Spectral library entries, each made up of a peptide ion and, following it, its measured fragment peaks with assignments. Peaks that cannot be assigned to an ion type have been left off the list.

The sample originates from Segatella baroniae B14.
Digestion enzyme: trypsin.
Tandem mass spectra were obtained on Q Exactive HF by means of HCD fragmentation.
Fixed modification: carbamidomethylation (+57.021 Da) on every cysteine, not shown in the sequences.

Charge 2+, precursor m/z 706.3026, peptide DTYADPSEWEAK
129.102	4	y(1)-H2O+
136.076	100	imm Y
147.112	4	y(1)+
189.087	13	a(2)+
199.071	6	b(2)-H2O+
201.123	2	y(2)-NH3+
207.112	10	int. YA-CO
217.082	12	b(2)+
218.149	6	y(2)+
235.107	8	int. YA
237.123	6	int. TY-CO
265.118	4	int. TY
296.124	3	int. PSE-H2O
314.134	5	int. PSE
316.130	2	int. EW
329.182	3	y(3)-H2O+
347.191	4	y(3)+
350.134	15	int. YAD
362.134	27	b(3)-H2O+
380.145	9	b(3)+
423.702	5	y(7)++
451.179	4	b(4)+
500.210	4	int. PSEW
533.271	13	y(4)+
629.255	7	int. PSEWE
662.310	4	y(5)+
700.291	6	int. PSEWEA
749.345	5	y(6)+
828.387	3	y(7)-H2O+
846.398	77	y(7)+
1032.462	22	y(9)+
1195.525	7	y(10)+
P(correct): 0.99

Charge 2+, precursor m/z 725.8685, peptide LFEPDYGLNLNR
102.055	3	imm E
120.081	39	imm F
136.076	17	imm Y
175.119	9	y(1)+
185.092	4	int. PD-CO
213.087	12	int. PD
233.165	65	a(2)+
249.123	3	int. FE-CO
261.159	38	b(2)+
277.119	8	int. FE
289.161	6	y(2)+
376.149	4	int. PDY
390.204	5	b(3)+
516.288	17	y(4)+
531.272	23	y(9)++
629.377	10	y(5)+
686.394	34	y(6)+
849.458	43	y(7)+
964.485	20	y(8)+
1061.536	100	y(9)+
1172.575	8	y(10)-H2O+
1173.562	4	y(10)-NH3+
1190.580	17	y(10)+
1337.641	3	y(11)+
P(correct): 0.99

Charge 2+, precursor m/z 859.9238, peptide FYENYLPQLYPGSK
120.081	20	imm F
129.102	4	y(1)-H2O+
136.076	31	imm Y
147.113	3	y(1)+
183.149	4	int. LP-CO
211.144	5	int. LP
226.082	3	int. EN-H2O
226.118	14	int. PQ
234.145	5	y(2)+
242.113	4	int. PGS
244.092	7	int. EN
250.118	4	int. NY-CO
278.113	5	int. NY
283.144	46	a(2)+
291.166	5	y(3)+
293.112	6	int. YE
311.139	19	b(2)+
339.202	23	int. LPQ
370.208	7	y(4)-H2O+
388.218	100	y(4)+
389.145	6	int. YEN-H2O
391.197	6	int. NYL
407.155	18	int. YEN
440.179	7	b(3)+
452.287	3	int. LPQL
502.268	17	int. YLPQ
533.272	5	y(5)-H2O+
537.196	5	b(4)-NH3+
551.282	26	y(5)+
554.221	6	b(4)+
570.218	4	int. YENY
664.367	9	y(6)+
689.293	5	a(5)+
700.261	4	b(5)-NH3+
717.285	10	b(5)+
792.426	3	y(7)+
830.369	3	b(6)+
889.477	96	y(8)+
1002.560	20	y(9)+
1165.622	6	y(10)+
1279.664	7	y(11)+
1408.707	5	y(12)+
P(correct): 0.99